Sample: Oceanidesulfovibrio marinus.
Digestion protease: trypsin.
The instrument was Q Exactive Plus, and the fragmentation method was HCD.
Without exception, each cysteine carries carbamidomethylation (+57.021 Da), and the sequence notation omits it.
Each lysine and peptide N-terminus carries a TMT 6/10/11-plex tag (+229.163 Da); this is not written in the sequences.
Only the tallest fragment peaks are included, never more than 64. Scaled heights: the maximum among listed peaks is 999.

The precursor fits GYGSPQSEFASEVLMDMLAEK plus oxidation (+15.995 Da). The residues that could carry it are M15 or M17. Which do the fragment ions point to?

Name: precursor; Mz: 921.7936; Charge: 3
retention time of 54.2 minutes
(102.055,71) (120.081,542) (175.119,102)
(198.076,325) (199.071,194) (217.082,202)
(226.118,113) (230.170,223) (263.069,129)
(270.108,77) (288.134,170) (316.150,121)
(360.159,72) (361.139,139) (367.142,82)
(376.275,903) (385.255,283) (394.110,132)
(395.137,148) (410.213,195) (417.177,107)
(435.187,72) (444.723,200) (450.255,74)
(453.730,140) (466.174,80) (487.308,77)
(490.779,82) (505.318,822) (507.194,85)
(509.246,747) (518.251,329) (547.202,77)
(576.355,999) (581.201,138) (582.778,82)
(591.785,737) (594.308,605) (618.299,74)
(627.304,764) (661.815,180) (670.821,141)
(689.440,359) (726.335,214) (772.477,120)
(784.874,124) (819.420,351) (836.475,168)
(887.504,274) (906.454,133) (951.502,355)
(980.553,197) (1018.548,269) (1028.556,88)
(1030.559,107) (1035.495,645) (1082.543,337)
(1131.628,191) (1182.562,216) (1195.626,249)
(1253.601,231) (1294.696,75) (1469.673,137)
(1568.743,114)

The residue carrying it is M17: GYGSPQSEFASEVLMDM[Oxidation]LAEK. A fit to y5 at 836.475 and y6 at 951.502 is obtained with M17 and not with M15.

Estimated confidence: firm, 99%
Interpreted peaks: imm E 102.06, imm F 120.08, int(SE-H2O) 199.07, int(SE) 217.08, int(PQ) 226.12, cleaved tag 230.17, int(DM[Oxidation]) 263.07, int(SEV) 316.15, int(LMD) 360.16, y1 376.28, int(MDM[Oxidation]) 394.11, int(SEFA) 435.19, b2 450.26, y2-H2O 487.31, y2 505.32, int(LMDM[Oxidation]) 507.19, y3 576.36, b4 594.31, y4 689.44, y5-CH4SO 772.48, b6 819.42, y5 836.48, y6-CH4SO 887.50, b7 906.45, y6 951.50, y7-CH4SO 1018.55, b8 1035.50, y7 1082.54, y8-CH4SO 1131.63, b9 1182.56, y8 1195.63, b10 1253.60, y9 1294.70, b12 1469.67, b13 1568.74